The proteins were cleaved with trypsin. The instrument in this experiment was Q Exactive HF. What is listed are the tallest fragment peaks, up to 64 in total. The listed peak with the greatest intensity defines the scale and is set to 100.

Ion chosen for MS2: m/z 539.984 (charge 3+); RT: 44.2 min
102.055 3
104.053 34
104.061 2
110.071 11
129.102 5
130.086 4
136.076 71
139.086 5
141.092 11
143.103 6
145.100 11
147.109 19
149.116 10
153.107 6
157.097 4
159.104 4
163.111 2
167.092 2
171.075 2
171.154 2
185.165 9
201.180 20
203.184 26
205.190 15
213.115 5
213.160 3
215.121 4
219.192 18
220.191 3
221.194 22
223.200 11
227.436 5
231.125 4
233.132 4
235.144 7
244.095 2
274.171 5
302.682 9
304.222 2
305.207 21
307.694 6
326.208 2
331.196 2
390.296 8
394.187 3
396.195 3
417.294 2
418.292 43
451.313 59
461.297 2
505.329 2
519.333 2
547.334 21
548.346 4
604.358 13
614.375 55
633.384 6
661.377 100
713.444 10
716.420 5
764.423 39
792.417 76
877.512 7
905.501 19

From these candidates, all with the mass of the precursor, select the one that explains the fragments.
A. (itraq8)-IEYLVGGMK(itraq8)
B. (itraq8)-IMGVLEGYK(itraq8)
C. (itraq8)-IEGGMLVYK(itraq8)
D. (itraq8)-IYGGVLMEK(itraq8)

C, namely (itraq8)-IEGGMLVYK(itraq8). Looking at matched b and y ions, we get 3 for A, 4 for B, 10 for C and 2 for D.

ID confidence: near certain, 99%
Fragment assignments: 102.055 -> immonium E; 104.053 -> immonium M; 136.076 -> immonium Y; 185.165 -> internal-LV-CO; 213.160 -> internal-LV; 307.694 -> y2^2; 390.296 -> a1; 418.292 -> b1; 451.313 -> y1; 519.333 -> a2; 547.334 -> b2; 604.358 -> b3; 614.375 -> y2; 633.384 -> a4; 661.377 -> b4; 713.444 -> y3; 764.423 -> a5; 792.417 -> b5; 905.501 -> b6